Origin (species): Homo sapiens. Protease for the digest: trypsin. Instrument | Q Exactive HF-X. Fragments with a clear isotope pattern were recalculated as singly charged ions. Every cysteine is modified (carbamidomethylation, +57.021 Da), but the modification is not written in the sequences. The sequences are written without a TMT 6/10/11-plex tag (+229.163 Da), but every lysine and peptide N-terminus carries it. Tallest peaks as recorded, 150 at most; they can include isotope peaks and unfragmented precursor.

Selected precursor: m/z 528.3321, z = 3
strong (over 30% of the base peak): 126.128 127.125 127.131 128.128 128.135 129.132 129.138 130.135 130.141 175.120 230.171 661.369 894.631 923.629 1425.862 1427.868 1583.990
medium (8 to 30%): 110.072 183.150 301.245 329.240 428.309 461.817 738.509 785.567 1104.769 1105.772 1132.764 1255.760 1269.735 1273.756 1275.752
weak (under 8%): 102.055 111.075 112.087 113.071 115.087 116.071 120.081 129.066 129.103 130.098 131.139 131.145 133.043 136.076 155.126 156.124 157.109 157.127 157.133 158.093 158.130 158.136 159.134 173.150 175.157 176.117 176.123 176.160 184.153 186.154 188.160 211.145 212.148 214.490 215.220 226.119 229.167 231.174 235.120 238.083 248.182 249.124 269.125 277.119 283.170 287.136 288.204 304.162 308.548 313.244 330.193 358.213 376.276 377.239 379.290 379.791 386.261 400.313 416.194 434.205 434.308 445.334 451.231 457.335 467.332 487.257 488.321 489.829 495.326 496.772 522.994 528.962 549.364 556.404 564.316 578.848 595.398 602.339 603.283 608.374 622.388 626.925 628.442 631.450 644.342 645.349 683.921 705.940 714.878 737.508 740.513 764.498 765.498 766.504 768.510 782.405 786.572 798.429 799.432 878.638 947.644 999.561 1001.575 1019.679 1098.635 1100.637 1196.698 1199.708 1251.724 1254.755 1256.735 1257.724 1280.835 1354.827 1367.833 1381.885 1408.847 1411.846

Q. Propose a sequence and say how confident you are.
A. VVKHPIFER
Probability: 0.99

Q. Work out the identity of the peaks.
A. E immonium = 102.055, H immonium = 110.072, H immonium isotope = 111.075, R-NH3 immonium = 112.087, F immonium = 120.081, reporter ion = 126.128, reporter ion = 127.125, reporter ion = 127.131, reporter ion = 128.128, reporter ion = 128.135, reporter ion = 129.132, reporter ion = 129.138, reporter ion = 130.135, reporter ion = 130.141, reporter ion = 131.139, reporter ion = 131.145, y_1-H2O = 157.109, y_1-NH3 = 158.093, y_1 = 175.120, y_1 isotope = 176.123, y_3++ = 226.119, cleaved tag = 230.171, cleaved tag isotope = 231.174, y_2-NH3 = 287.136, a_1 = 301.245, y_2 = 304.162, b_1 = 329.240, internal-PIF = 358.213, a_2 = 400.313, b_2 = 428.309, y_3-NH3 = 434.205, y_3 = 451.231, b_4++ = 461.817, internal-PIFE = 487.257, y_4 = 564.316, y_5-NH3 = 644.342, y_5 = 661.369, b_3 = 785.567, b_3 isotope = 786.572, y_6 = 798.429, b_5 = 1019.679, a_6 = 1104.769, b_6 = 1132.764, y_8 = 1254.755

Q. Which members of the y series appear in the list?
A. y1, y2, y3, y4, y5, y6 and y8.

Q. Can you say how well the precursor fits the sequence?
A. The calculated m/z is 528.3326, so the error is -1.0 ppm.

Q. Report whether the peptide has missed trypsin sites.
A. missed=1; after K3.